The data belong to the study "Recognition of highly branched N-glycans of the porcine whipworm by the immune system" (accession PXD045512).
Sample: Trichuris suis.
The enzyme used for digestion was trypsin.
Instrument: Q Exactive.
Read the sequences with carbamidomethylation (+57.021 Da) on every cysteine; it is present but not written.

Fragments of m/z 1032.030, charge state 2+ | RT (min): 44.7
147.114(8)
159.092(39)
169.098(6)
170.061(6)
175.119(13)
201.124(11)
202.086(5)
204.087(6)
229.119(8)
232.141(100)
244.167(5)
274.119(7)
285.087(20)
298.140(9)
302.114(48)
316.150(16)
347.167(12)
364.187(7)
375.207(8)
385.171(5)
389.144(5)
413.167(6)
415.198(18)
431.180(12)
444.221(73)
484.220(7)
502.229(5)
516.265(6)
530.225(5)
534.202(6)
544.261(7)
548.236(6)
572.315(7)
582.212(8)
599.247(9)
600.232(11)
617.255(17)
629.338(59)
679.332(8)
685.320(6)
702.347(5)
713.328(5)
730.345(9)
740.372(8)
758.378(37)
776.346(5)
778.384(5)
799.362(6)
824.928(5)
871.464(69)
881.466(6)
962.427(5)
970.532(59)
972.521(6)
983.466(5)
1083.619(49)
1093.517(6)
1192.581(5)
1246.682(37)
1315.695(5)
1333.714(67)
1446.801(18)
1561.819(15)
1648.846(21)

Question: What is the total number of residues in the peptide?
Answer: 18 residues long.

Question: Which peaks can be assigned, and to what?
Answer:
- 159.092: imm(W)
- 175.119: y1+
- 201.124: LS internal
- 229.119: DL internal
- 232.141: y2+
- 274.119: a2+
- 298.140: DLS-H2O internal
- 302.114: b2+
- 316.150: DLS internal
- 347.167: y3+
- 364.187: LSY internal
- 415.198: b3+
- 431.180: DLSD internal
- 444.221: y4+
- 484.220: b4-H2O+
- 502.229: b4+
- 572.315: y5+
- 599.247: b5-H2O+
- 617.255: b5+
- 629.338: y6+
- 702.347: a6+
- 730.345: b6+
- 740.372: y7-H2O+
- 758.378: y7+
- 799.362: b7-H2O+
- 824.928: y15++
- 871.464: y8+
- 881.466: y16++
- 962.427: b8-H2O+
- 970.532: y9+
- 1083.619: y10+
- 1093.517: b9+
- 1192.581: b10+
- 1246.682: y11+
- 1315.695: y12-H2O+
- 1333.714: y12+
- 1446.801: y13+
- 1561.819: y14+
- 1648.846: y15+

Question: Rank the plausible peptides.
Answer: {"WDLSDLSYLVLEGKPDGR": 0.99}

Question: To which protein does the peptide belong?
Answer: Strictosidine synthase conserved region domain-containing protein (M513_07435, A0A085NCC8), residues 220 to 237.

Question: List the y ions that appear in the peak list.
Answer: y1, y2, y3, y4, y5, y6, y7, y8, y9, y10, y11, y12, y13, y14, y15 and y16.

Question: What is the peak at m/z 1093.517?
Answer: The annotation at m/z 1093.517 is b9+, which stands for the first 9 residues (WDLSDLSYL), charge 1+.

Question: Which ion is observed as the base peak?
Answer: That peak, m/z 232.141, is y2+: the last 2 residues (GR), charge 1+.